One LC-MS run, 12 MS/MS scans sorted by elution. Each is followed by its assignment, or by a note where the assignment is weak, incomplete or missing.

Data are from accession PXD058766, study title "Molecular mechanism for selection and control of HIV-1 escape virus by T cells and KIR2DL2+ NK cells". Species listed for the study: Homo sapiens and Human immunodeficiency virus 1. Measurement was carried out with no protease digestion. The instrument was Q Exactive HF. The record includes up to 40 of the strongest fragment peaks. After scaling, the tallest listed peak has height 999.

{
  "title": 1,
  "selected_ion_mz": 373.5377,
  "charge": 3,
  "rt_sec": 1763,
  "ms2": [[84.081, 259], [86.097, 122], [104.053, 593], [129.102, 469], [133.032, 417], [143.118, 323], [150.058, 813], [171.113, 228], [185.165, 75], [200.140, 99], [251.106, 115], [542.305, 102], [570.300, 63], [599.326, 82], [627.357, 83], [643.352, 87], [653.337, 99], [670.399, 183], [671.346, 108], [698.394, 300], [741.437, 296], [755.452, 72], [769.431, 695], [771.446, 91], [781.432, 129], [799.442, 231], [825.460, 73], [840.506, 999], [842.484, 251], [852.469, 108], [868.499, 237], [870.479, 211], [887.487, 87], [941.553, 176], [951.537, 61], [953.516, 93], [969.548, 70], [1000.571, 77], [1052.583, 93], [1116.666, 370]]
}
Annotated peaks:
y1 150.058
y2 251.106
b2 171.113
b7 769.431
b8 868.499
b9 969.548
b9-H2O 951.537
a2 143.118
a7 741.437
a8 840.506
a9 941.553
immonium K-NH3 84.081
immonium M 104.053
Possible sequences:
* VAKEARNVTM (probable, 90%)
Monoisotopic mass: 1117.5914 Da; Matched intensity: 54%; Bond coverage: 4 of 9; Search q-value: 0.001

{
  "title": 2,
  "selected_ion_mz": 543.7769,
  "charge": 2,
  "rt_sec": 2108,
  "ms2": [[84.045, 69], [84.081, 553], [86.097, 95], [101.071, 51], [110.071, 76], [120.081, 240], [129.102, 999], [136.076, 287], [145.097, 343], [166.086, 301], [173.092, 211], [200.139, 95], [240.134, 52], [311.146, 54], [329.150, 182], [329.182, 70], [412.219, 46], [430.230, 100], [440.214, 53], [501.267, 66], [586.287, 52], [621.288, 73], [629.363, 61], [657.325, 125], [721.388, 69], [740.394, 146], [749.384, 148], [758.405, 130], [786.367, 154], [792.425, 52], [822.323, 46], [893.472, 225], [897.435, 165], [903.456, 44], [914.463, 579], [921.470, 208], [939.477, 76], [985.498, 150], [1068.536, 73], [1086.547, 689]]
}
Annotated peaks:
y1 166.086
y2 329.150
y4 586.287
y5 657.325
y6 786.367
y7 914.463
y8 985.498
b2 173.092
b4 430.230
b5 501.267
b6 629.363
b7 758.405
b8 921.470
y7-NH3 897.435
b4-H2O 412.219
b7-H2O 740.394
b8-H2O 903.456
a2 145.097
a8 893.472
p 1086.547
internal-AK 200.139
internal-AKE 329.182
immonium E-H2O 84.045
immonium K-NH3 84.081
immonium F 120.081
immonium Y 136.076
Possible sequences:
* TAKEAKEYF (confident, 99%)
Monoisotopic mass: 1085.5393 Da; Matched intensity: 73%; Bond coverage: 8 of 8; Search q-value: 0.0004

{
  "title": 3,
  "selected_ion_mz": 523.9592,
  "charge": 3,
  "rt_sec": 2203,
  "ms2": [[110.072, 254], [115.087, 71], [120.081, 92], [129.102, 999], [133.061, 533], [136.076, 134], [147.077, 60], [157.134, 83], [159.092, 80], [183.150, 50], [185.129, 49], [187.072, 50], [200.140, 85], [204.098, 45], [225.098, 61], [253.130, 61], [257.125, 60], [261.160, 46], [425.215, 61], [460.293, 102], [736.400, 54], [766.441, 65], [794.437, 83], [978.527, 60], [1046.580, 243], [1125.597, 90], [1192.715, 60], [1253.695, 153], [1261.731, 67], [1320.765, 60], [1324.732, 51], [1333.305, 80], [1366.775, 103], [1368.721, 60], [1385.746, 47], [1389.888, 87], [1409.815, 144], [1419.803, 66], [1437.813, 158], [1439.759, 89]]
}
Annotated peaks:
y1 133.061
y2 204.098
y12 1385.746
b2 185.129
b4 460.293
b10 1192.715
b12 1366.775
b13 1437.813
y2-NH3 187.072
y12-NH3 1368.721
y13-NH3 1439.759
b11-H2O 1261.731
b13-H2O 1419.803
a2 157.134
a13 1409.815
immonium F 120.081
immonium Y 136.076
Possible sequences:
* LAKFLEKKYASSAN (probable, 90%)
Monoisotopic mass: 1568.8562 Da; Matched intensity: 39%; Bond coverage: 5 of 13; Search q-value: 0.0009

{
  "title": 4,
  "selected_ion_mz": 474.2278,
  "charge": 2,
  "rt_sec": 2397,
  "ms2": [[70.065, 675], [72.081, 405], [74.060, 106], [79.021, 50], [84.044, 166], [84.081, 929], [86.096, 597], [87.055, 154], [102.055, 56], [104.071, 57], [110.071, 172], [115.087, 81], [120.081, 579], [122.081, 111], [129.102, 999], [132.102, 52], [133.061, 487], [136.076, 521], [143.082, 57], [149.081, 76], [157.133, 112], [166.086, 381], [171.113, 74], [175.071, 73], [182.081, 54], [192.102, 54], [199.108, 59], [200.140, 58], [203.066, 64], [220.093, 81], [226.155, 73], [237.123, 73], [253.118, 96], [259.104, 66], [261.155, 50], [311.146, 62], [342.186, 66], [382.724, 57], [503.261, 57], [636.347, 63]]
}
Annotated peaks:
y1 166.086
y2 253.118
b2 200.140
b5-H2O 503.261
immonium K-NH3 84.081
immonium F 120.081
Possible sequences:
* KAFSSSSSF (probable, 90%)
Monoisotopic mass: 946.4396 Da; Matched intensity: 26%; Bond coverage: 3 of 8; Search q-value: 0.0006

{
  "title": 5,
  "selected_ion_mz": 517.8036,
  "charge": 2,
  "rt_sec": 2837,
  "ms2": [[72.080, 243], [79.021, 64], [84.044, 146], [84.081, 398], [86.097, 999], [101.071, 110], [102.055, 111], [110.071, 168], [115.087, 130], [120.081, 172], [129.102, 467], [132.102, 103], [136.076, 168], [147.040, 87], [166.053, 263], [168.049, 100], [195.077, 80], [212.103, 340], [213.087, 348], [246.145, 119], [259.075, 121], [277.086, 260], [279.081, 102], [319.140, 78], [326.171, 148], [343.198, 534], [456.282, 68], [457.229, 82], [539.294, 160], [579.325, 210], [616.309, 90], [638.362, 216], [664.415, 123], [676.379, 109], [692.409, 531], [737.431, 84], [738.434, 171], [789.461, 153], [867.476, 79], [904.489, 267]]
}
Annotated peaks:
y1 132.102
y2 246.145
y3 343.198
y4 456.282
b5 579.325
b6 692.409
b7 789.461
y3-NH3 326.171
a6 664.415
immonium E-H2O 84.044
immonium K-NH3 84.081
immonium L/I 86.097
immonium E 102.055
immonium H 110.071
Possible sequences:
* KAHEILPNL (confident, 99%)
Monoisotopic mass: 1033.5920 Da; Matched intensity: 46%; Bond coverage: 4 of 8; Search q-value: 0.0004

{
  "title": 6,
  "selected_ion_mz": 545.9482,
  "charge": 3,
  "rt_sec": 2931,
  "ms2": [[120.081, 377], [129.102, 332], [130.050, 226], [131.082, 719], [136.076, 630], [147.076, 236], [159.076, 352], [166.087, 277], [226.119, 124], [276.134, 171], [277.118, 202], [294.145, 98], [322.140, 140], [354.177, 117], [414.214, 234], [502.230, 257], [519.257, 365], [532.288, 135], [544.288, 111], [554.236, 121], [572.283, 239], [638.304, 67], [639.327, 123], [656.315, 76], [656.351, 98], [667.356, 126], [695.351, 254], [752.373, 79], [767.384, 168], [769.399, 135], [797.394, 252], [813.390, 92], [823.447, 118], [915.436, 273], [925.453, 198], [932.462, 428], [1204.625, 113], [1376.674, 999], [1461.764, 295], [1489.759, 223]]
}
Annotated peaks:
y1 147.076
y7 813.390
b4 532.288
b5 695.351
b6 823.447
b9 1204.625
b11 1376.674
b12 1489.759
y1-NH3 130.050
y5-H2O²⁺ 276.134
a5 667.356
a12 1461.764
internal-PFHGD 554.236
immonium F 120.081
immonium Y 136.076
Possible sequences:
* RDIFYKPFHGDIQ (confident, 99%)
Monoisotopic mass: 1634.8205 Da; Matched intensity: 43%; Bond coverage: 6 of 12; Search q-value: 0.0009
Probably mixed in: SAYLHPQQF, 2+, precursor 545.77. Ions: b2 159.076, y1 166.087, y2 294.145, b3 322.140, y4 519.257, b5 572.283, y5 656.315, y6 769.399, b7 797.394, b8 925.453, y7 932.462

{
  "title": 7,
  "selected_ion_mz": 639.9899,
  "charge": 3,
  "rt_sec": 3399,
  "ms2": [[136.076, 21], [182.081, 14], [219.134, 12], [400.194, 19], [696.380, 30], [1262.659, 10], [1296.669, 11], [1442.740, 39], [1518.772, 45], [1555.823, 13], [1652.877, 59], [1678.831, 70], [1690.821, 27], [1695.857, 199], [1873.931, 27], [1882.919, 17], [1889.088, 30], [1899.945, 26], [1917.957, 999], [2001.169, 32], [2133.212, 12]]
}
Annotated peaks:
y13 1518.772
y15 1690.821
b4 400.194
b15 1695.857
b15-NH3 1678.831
p 1917.957
Possible sequences:
* ARGDFFRATSRLTTDFG (possible, 60%)

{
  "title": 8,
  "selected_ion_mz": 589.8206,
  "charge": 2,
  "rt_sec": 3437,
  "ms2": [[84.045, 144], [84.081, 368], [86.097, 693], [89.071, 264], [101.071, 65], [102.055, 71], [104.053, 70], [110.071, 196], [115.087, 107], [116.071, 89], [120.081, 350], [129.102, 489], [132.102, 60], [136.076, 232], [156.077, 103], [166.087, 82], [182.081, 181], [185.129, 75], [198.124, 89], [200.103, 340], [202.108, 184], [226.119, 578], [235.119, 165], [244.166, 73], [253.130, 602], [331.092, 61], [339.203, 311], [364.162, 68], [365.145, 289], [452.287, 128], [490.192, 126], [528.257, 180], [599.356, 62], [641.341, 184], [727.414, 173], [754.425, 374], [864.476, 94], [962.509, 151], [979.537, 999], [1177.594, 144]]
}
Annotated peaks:
y1 156.077
y2 253.130
y4 528.257
y5 641.341
y6 754.425
y8 979.537
b2 200.103
y2-H2O 235.119
y3-NH3 364.162
y8-NH3 962.509
internal-QP-CO 198.124
internal-QP 226.119
internal-PQL 339.203
internal-PQLI 452.287
internal-PQLIF 599.356
internal-PQLIFQ 727.414
immonium Q-NH3 84.045
immonium L/I 86.097
immonium Q 101.071
immonium H 110.071
immonium F 120.081
Possible sequences:
* AQPQLIFQPH (confident, 99%)
Monoisotopic mass: 1177.6244 Da; Matched intensity: 66%; Bond coverage: 6 of 9; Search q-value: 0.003

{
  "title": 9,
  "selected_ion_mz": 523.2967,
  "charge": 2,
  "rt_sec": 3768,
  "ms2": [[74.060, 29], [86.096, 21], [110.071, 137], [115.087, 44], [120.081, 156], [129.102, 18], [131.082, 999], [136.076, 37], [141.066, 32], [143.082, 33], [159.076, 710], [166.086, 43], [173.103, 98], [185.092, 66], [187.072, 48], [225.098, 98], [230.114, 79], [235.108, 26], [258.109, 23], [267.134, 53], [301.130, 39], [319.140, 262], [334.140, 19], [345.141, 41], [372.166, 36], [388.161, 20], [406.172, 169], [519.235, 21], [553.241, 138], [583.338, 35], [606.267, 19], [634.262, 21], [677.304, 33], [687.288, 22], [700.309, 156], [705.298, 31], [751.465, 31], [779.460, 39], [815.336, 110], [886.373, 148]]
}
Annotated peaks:
y1 166.086
y2 267.134
b5 583.338
b7 779.460
a7 751.465
immonium T 74.060
immonium L/I 86.096
immonium F 120.081
Possible sequences:
* ICRPLPVTF (probable, 90%)
Monoisotopic mass: 1044.5790 Da; Matched intensity: 10%; Bond coverage: 3 of 8; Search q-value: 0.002
Probably mixed in: SAADFFSHY, 2+, precursor 522.72. Ions: b2 159.076, b3 230.114, y2 319.140, b4 345.141, y3 406.172, y4 553.241, y5 700.309, y6 815.336, y7 886.373

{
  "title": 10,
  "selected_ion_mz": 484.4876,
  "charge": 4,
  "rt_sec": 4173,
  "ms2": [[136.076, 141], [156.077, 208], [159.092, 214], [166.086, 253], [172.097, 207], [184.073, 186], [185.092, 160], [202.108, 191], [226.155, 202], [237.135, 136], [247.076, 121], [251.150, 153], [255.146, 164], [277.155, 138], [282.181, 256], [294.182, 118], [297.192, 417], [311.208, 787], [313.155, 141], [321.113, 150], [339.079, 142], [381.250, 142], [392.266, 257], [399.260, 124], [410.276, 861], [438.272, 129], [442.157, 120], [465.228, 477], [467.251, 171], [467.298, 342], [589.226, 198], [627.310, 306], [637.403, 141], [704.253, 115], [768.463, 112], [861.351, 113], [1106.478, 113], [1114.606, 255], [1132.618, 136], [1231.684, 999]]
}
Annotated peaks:
y10 1231.684
b4 442.157
b5 589.226
b6 704.253
a2 185.092
Possible sequences:
* DPNDFDPKTFFKLHDV (possible, 60%)

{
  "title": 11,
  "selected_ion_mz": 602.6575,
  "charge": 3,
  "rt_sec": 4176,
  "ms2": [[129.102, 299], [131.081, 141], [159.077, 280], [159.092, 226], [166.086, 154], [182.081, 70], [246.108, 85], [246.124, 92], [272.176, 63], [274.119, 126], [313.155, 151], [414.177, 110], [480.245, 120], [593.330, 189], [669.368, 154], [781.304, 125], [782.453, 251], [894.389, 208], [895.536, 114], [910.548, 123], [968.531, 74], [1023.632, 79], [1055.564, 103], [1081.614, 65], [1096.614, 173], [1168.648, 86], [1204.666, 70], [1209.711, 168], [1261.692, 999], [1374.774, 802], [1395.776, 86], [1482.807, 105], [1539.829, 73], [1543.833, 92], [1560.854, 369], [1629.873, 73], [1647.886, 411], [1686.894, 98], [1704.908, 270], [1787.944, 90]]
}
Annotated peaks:
y1 166.086
y4 480.245
y5 593.330
y10 1204.666
y11 1261.692
y12 1374.774
y13 1560.854
y14 1647.886
y15 1704.908
b2 159.077
b3 246.108
y13-NH3 1543.833
y14-H2O 1629.873
y15-H2O 1686.894
b4-H2O 414.177
a2 131.081
internal-SW-CO 246.124
internal-SW 274.119
immonium W 159.092
Possible sequences:
* TGSWIGLRNLDLKGEF (confident, 99%)
Monoisotopic mass: 1804.9472 Da; Matched intensity: 64%; Bond coverage: 9 of 15; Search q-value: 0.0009

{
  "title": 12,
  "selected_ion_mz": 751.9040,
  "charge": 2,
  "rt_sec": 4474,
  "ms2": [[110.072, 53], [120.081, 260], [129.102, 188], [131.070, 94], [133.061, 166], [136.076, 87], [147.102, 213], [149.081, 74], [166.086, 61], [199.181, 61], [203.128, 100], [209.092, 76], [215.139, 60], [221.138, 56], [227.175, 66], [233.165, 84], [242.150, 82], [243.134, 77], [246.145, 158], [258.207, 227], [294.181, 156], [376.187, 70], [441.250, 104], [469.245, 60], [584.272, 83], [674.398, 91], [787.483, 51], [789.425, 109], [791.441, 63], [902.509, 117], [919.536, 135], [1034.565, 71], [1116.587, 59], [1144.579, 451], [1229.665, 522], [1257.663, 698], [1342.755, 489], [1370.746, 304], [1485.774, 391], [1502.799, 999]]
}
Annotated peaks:
y1 133.061
y2 246.145
y6 791.441
y7 919.536
y8 1034.565
b2 209.092
b4 469.245
b5 584.272
b9 1144.579
b10 1257.663
b11 1370.746
y7-NH3 902.509
a3 294.181
a4 441.250
a9 1116.587
a10 1229.665
a11 1342.755
p 1502.799
internal-LFD 376.187
immonium F 120.081
Possible sequences:
* (pyro)-QPLFDKRFEIIN (confident, 99%)
Monoisotopic mass: 1501.7929 Da; Matched intensity: 69%; Bond coverage: 7 of 11; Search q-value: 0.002